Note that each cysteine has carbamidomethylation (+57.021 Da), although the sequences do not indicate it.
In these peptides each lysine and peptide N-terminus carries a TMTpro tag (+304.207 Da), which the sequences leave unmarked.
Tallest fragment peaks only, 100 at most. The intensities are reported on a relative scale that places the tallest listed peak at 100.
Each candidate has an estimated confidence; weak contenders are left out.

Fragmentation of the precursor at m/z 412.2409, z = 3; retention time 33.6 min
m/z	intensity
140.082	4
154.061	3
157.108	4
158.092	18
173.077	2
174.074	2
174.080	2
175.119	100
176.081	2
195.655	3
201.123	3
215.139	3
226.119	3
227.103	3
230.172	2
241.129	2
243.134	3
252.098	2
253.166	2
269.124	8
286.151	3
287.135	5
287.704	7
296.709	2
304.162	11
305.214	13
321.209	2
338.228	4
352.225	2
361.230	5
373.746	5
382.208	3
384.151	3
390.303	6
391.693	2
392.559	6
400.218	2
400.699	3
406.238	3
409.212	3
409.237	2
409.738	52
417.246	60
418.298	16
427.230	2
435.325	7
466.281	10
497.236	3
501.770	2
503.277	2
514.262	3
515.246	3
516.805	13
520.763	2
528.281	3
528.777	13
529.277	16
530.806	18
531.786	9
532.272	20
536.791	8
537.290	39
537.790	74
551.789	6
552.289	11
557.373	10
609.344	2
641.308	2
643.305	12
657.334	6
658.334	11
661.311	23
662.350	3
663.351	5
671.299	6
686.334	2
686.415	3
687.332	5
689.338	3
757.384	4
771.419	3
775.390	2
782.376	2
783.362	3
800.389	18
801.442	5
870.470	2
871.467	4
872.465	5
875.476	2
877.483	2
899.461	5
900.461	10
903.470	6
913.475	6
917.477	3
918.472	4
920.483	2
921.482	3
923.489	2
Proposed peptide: LREDLER (almost certain, 99%)
PTMs: only the fixed ones | Share of listed intensity explained: 52% | Cleavages seen: 6 of 6 | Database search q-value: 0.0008 | Observed mass: 1233.701 Da | Order taken from the database: none
Labelled peaks:
175.119: y1
304.162: y2
417.246: y3
532.272: y4
661.311: y5
409.212: y6²⁺
418.298: b1
287.704: b2²⁺
352.225: b3²⁺
409.738: b4²⁺
466.281: b5²⁺
530.806: b6²⁺
157.108: y1-H2O
158.092: y1-NH3
286.151: y2-H2O
287.135: y2-NH3
400.218: y3-NH3
514.262: y4-H2O
515.246: y4-NH3
643.305: y5-H2O
800.389: y6-NH3
400.699: y6-NH3²⁺
557.373: b2-NH3
686.415: b3-NH3
801.442: b4-NH3
390.303: a1
406.238: precursor-H2O³⁺
215.139: internal LE-CO
243.134: internal LE
305.214: cleaved tag

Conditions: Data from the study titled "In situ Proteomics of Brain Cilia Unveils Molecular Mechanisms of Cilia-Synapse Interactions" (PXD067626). Material from Mus musculus was analysed. Sample details: extract: streptavidin-enriched biotinylated proteins; fraction: fraction 2. Proteolytic enzyme: trypsin. Method used for fragmentation: HCD.